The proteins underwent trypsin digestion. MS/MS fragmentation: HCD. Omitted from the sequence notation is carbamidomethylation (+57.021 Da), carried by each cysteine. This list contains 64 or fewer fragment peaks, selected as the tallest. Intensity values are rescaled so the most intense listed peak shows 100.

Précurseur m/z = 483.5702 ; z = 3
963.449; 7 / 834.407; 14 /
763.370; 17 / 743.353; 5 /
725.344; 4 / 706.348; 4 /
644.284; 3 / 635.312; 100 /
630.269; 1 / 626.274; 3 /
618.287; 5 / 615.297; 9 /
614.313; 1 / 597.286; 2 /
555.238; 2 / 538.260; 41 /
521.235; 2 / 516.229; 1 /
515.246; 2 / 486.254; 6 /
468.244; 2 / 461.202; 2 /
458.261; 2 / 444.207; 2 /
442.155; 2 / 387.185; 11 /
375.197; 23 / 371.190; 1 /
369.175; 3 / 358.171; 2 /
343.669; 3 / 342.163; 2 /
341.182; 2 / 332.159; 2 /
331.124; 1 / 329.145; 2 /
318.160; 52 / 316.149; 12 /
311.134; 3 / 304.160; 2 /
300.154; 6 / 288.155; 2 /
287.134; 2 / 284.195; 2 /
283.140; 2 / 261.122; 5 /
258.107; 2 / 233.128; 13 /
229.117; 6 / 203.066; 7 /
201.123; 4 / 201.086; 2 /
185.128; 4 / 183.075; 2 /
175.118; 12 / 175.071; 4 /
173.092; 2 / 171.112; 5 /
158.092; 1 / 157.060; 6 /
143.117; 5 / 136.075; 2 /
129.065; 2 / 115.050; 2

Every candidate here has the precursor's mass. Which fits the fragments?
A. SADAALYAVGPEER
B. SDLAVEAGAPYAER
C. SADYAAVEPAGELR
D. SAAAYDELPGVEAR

B fits best. Count of matched b and y ions: 3 for A, 16 for B, 1 for C and 2 for D.

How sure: 0.99
Peaks accounted for: 129.065 -> AG internal, 136.075 -> imm(Y), 143.117 -> AV-CO internal, 158.092 -> y1-NH3, 171.112 -> AV internal, 173.092 -> EA-CO internal, 175.071 -> a2, 175.118 -> y1, 183.075 -> EA-H2O internal, 185.128 -> LA internal, 201.086 -> EA internal, 201.123 -> DL-CO internal, 203.066 -> b2, 229.117 -> DL internal, 258.107 -> EAG internal, 261.122 -> y4-NH3^2, 284.195 -> LAV internal, 287.134 -> y2-NH3, 288.155 -> a3, 300.154 -> DLA internal, 304.160 -> y2, 316.149 -> b3, 318.160 -> y5^2, 329.145 -> EAGA internal, 332.159 -> APY internal, 358.171 -> y3-NH3, 369.175 -> b4-H2O, 371.190 -> AVEA internal, 375.197 -> y3, 387.185 -> b4, 458.261 -> a5, 461.202 -> PYAE internal, 468.244 -> b5-H2O, 486.254 -> b5, 521.235 -> y4-NH3, 538.260 -> y4, 597.286 -> b6-H2O, 615.297 -> b6, 618.287 -> y5-NH3, 635.312 -> y5, 706.348 -> y6, 725.344 -> b8-H2O, 743.353 -> b8, 763.370 -> y7, 834.407 -> y8, 963.449 -> y9